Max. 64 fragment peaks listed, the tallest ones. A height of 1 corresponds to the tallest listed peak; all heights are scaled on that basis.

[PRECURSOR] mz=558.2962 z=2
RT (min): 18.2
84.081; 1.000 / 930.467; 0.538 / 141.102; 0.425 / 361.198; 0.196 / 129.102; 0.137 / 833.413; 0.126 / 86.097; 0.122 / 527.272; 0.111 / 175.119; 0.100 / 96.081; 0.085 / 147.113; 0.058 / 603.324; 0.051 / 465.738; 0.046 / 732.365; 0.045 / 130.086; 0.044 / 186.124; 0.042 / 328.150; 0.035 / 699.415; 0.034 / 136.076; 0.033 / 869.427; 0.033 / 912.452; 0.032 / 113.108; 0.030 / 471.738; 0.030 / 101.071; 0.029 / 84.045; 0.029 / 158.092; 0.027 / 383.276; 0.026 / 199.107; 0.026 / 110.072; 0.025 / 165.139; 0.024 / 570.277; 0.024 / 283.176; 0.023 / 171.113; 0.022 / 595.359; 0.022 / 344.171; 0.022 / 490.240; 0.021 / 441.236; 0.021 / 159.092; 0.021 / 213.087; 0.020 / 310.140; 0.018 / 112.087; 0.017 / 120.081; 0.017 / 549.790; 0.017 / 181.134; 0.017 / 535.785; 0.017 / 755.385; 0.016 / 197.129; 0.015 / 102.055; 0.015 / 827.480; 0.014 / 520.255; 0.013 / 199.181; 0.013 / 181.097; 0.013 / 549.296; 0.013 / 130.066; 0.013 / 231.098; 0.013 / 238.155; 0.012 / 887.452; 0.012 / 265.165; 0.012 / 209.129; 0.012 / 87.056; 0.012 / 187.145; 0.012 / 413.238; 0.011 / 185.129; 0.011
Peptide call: [+57.0215]-KPTEIEWR [55%] / K[+57.0215]PTEIEWR [35%]
Protein match: Large ribosomal subunit protein uL24m (MRPL24, Q96A35)
Protein positions: 129-136
Protein's organism: Homo sapiens
Fragment assignments (top candidate): imm E-H2O (84.045), imm K-NH3 (84.081), imm L/I (86.097), imm E (102.055), imm R-NH3 (112.087), y1-NH3 (158.092), imm W (159.092), y1 (175.119), b1 (186.124), b2-H2O (265.165), b2 (283.176), int. PTE-H2O (310.140), int. PTE (328.150), y2-NH3 (344.171), y2 (361.198), int. PTEI (441.236), y7^2 (465.738), y3 (490.240), int. PTEIE (570.277), y4 (603.324), y5 (732.365), y6 (833.413), y7-H2O (912.452), y7 (930.467)

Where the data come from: Sample from Homo sapiens. Experimental condition: strain: HEK293T; material: cells; treatment: paclitaxel (mitotic arrest); time: mitosis; medium: DMEM with 10% fetal bovine serum; extract: anti-FLAG immunoprecipitation, in-gel digest. Protease used: trypsin. Instrument: Q Exactive HF; fragmentation: HCD.